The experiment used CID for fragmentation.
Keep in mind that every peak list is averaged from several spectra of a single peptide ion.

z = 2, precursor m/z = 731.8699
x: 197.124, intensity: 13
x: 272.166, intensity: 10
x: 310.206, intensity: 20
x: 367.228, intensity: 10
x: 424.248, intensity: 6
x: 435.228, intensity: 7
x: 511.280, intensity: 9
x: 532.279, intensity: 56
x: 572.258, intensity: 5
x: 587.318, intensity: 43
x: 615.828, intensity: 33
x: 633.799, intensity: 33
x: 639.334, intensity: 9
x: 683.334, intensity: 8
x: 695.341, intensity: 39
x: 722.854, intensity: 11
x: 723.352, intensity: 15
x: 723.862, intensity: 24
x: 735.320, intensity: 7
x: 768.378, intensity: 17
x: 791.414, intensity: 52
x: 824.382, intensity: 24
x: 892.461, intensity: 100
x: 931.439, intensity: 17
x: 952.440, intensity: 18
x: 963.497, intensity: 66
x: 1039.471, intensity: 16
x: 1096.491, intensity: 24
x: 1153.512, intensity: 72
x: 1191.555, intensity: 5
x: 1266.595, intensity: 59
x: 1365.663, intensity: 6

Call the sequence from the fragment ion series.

Precursor record: m/z 731.8699 | charge 2+ | neutral mass 1461.725 Da.

y series | from C-terminus | start H2O + H+ (19.018):
y2 272.166: +253.148 = maybe P + R; order not shown
y3 435.228: +163.062 = Y
y4 532.279: +97.051 = P
y5 695.341: +163.062 = Y
y6 824.382: +129.041 = E
y7 952.440: +128.058 = Q
y8 1039.471: +87.031 = S
y9 1096.491: +57.020 = G
y10 1153.512: +57.021 = G
y11 1266.595: +113.083 = L/I
y12 1365.663: +99.068 = V
What remains between the final y ion and the whole peptide (MH+)? 97.07 = P

b series, read from the N-terminus, beginning at a proton (1.007):
b2 197.124: +196.117 = maybe P + V; order not shown
b3 310.206: +113.082 = L/I
b4 367.228: +57.022 = G
b5 424.248: +57.020 = G
b6 511.280: +87.032 = S
b7 639.334: +128.054 = Q
b8 768.378: +129.044 = E
b9 931.439: +163.061 = Y
b11 1191.555: +260.116 = maybe L/I + M(+15.99), or P + Y; order not shown
MH+ minus water minus the last b ion: 253.17 = maybe P + R; order not shown

Putting the steps together: PVLGGSQEYPY<253.148>. This is not a full sequence. L = Leu or Ile.

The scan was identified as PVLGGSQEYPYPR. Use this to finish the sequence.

Gap 253.148 -> PR (253.154)
Peptide mass: 1461.725 Da (calculated).

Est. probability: 0.99
Peak assignments: b2+ (197.124) | y2+ (272.166) | b3+ (310.206) | b4+ (367.228) | b5+ (424.248) | y3+ (435.228) | b6+ (511.280) | y4+ (532.279) | y11++ (633.799) | b7+ (639.334) | y12++ (683.334) | y5+ (695.341) | precursor-H2O++ (722.854) | precursor-NH3++ (723.352) | precursor-NH3++ iso1 (723.862) | b8+ (768.378) | y6+ (824.382) | b9+ (931.439) | y7+ (952.440) | y8+ (1039.471) | y9+ (1096.491) | y10+ (1153.512) | b11+ (1191.555) | y11+ (1266.595) | y12+ (1365.663)